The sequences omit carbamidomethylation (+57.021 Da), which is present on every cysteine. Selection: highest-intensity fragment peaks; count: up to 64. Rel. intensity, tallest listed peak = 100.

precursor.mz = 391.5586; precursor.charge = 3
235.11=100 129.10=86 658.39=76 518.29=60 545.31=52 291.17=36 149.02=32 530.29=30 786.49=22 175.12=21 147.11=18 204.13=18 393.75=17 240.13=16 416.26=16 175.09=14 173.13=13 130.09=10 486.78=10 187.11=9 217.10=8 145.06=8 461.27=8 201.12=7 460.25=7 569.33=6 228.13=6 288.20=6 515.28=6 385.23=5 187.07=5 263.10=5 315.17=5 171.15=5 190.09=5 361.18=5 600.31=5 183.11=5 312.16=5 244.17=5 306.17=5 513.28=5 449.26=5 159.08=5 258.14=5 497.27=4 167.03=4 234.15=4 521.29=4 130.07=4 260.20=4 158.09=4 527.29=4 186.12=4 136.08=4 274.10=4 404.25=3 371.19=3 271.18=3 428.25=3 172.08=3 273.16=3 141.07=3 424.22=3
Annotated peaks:
158.09: y1-NH3
173.13: a2
175.12: y1
183.11: b2-H2O
201.12: b2
240.13: b3-H2O
258.14: b3
271.18: y2-NH3
273.16: y4++
274.10: int SGE
288.20: y2
306.17: b6-NH3++
315.17: int GEK
371.19: int LEQ
385.23: y6-NH3++
393.75: y6++
416.26: y3
428.25: int GEKL
449.26: y7-H2O++
486.78: y8++
497.27: b5-H2O
515.28: b5
521.29: y9-H2O++
527.29: y4-H2O
530.29: y9++
545.31: y4
658.39: y5
786.49: y6
Rank 1: LSGEKLEQIR [99%]
Formula: C50H89N15O17
Calculated monoisotopic mass: 1171.6561 Da
Precursor mass error: -1.8 ppm
Explained intensity: 41%
Backbone bonds with an ion: 9 of 9
Source protein: Valine--tRNA ligase (valS, A0AA86AMH1)
Species: Sulfurospirillum multivorans
Order taken from the database: none

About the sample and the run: Species listed for the study: Sulfurospirillum multivorans and Sulfurospirillum cavolei NBRC 109482. Proteomics of Sulfurospirillum multivorans and Sulfurospirillum cavolei to study fermentative hydrogen production. Cells were grown on pyruvate alone (fermentation) or pyruvate with fumarate as electron acceptor (respiration), and their proteomes were compared to identify the hydrogenase and enzymes involved in fermentation. Sample details: material: cells; extract: crude extract, short SDS gel cleanup. Peptides were produced with trypsin as the protease. The spectra come from Orbitrap Fusion, and fragmentation was by HCD.